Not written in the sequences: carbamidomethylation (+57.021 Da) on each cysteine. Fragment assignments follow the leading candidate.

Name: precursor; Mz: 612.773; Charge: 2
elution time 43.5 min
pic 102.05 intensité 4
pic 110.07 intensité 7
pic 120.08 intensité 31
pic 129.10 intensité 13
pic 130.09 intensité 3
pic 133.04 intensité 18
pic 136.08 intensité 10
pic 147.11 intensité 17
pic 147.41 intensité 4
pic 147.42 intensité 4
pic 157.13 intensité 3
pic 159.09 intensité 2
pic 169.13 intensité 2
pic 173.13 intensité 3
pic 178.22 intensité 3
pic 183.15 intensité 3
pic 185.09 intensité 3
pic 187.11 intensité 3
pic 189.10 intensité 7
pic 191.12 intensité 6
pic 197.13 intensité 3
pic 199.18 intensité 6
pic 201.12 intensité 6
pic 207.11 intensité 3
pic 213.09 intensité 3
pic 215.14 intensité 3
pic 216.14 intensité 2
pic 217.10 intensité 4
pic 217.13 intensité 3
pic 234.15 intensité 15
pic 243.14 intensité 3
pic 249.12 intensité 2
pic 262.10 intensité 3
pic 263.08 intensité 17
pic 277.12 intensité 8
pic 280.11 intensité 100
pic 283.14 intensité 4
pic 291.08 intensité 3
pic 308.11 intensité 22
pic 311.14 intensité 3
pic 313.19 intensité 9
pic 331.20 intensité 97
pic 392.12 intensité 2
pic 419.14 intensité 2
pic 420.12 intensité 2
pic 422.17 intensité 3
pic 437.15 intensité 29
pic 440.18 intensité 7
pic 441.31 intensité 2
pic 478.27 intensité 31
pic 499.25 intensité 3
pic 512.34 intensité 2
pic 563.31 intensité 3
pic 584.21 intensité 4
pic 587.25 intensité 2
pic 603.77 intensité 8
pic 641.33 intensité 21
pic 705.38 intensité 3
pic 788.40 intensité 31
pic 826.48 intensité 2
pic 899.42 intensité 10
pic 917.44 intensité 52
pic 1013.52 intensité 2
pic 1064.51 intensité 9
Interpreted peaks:
  102.05 Imm-E
  120.08 Imm-F
  129.10 y1-H2O
  130.09 y1-NH3
  133.04 a1
  136.08 Imm-Y
  147.11 y1
  185.09 int(PS)
  216.14 y2-H2O
  234.15 y2
  249.12 int(FE-CO)
  277.12 int(FE)
  280.11 a2
  283.14 int(FY-CO)
  308.11 b2
  311.14 int(FY)
  313.19 y3-H2O
  331.20 y3
  419.14 b3-H2O
  422.17 int(EFY-H2O)
  437.15 b3
  440.18 int(EFY)
  478.27 y4
  584.21 b4
  587.25 int(FEFY)
  603.77 precursor-H2O++
  641.33 y5
  788.40 y6
  899.42 y7-H2O
  917.44 y7
  1064.51 y8
Candidates:
- CFEFYFPSK - high, 99%
Modifications: only the fixed ones
Molecular formula: C60H77N11O15S
Calculated mass: 1223.5321 Da
Intensity explained: 82%
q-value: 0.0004
Precursor neutral mass: 1223.531 Da

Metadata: The sample: run type: standard; material: synthetic tryptic peptide pool. Instrument: Orbitrap Fusion ETD; fragmentation: HCD. These are synthetic peptides, not a digest.